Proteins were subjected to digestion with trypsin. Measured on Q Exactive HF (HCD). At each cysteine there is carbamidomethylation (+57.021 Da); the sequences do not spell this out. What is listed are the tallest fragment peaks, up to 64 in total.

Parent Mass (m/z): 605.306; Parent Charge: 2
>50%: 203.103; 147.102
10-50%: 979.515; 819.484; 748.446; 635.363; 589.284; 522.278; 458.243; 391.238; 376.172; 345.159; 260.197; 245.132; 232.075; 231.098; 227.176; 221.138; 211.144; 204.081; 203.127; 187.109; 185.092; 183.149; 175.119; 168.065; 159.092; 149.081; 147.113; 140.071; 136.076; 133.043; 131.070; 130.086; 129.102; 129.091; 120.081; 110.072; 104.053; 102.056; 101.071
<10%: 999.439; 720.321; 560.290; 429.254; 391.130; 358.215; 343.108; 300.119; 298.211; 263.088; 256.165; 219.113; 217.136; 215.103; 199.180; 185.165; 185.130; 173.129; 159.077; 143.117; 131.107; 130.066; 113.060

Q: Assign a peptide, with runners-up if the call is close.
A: TECALLMMIK
Certainty: almost certain
Close rivals: -

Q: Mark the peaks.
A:
| m/z | ion |
|---|---|
| 102.056 | Imm-E |
| 104.053 | Imm-M |
| 129.102 | y1-H2O |
| 130.086 | y1-NH3 |
| 133.043 | Imm-C(cam) |
| 147.113 | y1 |
| 203.103 | a2 |
| 231.098 | b2 |
| 260.197 | y2 |
| 298.211 | int(ALL) |
| 345.159 | int(CAL) |
| 358.215 | int(LLM) |
| 376.172 | int(LMM) |
| 391.130 | b3 |
| 391.238 | y3 |
| 429.254 | int(ALLM) |
| 458.243 | int(CALL) |
| 522.278 | y4 |
| 635.363 | y5 |
| 748.446 | y6 |
| 819.484 | y7 |
| 979.515 | y8 |

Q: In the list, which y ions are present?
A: y1, y2, y3, y4, y5, y6, y7 and y8.

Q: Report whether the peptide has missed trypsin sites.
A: No.